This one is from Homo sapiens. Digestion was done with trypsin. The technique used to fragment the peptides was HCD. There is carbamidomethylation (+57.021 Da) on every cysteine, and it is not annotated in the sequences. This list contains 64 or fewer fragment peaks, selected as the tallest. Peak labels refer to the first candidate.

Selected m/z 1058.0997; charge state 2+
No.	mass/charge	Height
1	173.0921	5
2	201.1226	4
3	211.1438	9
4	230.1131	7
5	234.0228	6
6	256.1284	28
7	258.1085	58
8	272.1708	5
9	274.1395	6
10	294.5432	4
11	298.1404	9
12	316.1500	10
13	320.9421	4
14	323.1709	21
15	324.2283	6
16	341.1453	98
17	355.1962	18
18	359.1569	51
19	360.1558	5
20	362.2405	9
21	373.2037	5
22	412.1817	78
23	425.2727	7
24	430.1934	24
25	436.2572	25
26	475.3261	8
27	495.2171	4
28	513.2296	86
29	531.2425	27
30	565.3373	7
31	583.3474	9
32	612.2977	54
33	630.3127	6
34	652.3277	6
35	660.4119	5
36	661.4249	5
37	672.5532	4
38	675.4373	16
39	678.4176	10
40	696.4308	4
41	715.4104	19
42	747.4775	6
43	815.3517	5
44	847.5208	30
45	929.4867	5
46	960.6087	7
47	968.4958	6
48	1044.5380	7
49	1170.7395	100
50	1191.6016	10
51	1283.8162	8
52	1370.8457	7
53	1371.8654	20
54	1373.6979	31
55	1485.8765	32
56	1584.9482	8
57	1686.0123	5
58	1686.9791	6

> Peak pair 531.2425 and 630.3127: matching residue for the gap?
The gap is 99.0702, which matches valine (V), residue mass 99.0684.

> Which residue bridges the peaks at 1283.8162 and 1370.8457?
Measured gap 87.0295 versus residue mass 87.0320: a match to serine (S).

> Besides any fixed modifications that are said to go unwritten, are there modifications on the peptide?
Yes, it bears carbamylation on the N-terminus.

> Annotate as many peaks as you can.
y(3)+ +SKK (362.24); y(4)+ +L (475.33); y(6)+ +SI (675.44); y(8)+ +TA (847.52); y(9)+ +I (960.61); y(11)+ +PL (1170.74); y(12)+ +L (1283.82); y(13)+ +S (1370.85); y(14)+ +D (1485.88); y(15)+ +V (1584.95); y(16)+ +T (1686.01); b(2)+ +[+43.0058]-DV (258.11); b(3)+ +T (359.16); b(4)+ +A (430.19); b(5)+ +T (531.24); b(6)+ +V (630.31); b(3)-H2O+ (341.15); b(4)-H2O+ (412.18); b(5)-H2O+ (513.23); b(6)-H2O+ (612.30); a(2)+ (230.11); TA internal (173.09); VT internal (201.12); LP internal (211.14); TAT-H2O internal (256.13); TAT internal (274.14); TVD-H2O internal (298.14); TVD internal (316.15); LPL internal (324.23); PLIT internal (425.27); PLITAS internal (583.35)

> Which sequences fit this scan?
  [+43.0058]-DVTATVDSLPLITASILSKK	very strong